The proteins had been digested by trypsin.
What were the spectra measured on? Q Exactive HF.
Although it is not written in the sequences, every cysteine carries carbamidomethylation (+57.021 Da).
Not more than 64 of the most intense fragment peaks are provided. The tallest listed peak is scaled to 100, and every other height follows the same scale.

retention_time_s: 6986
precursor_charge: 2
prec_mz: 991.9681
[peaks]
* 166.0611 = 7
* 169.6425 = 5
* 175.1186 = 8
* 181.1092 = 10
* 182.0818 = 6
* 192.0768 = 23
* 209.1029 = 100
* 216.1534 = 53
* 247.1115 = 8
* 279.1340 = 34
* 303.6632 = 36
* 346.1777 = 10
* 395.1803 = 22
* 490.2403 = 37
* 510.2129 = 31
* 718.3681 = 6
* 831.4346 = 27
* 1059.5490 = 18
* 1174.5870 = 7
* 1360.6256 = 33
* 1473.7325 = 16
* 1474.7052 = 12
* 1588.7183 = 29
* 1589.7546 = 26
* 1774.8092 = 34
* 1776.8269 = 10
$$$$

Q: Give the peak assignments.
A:
175.1186,y1 +R
490.2403,y3 +WE
831.4346,y6 +ILD
1059.5490,y8 +LD
1174.5870,y9 +D
1360.6256,y11 +GE
1473.7325,y12 +L
1588.7183,y13 +D
1774.8092,y14 +W
209.1029,b2 +AH
395.1803,b3 +W
510.2129,b4 +D
181.1092,a2

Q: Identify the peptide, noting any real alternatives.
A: AHWDLGEDLDILDWER [99%]

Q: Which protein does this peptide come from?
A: Serine--tRNA ligase (serS, Q8DSB7), residues 139 to 154.

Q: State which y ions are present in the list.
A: y1, y3, y6, y8, y9, y11, y12, y13 and y14.

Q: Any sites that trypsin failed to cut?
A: None present.

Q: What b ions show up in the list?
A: b2, b3 and b4.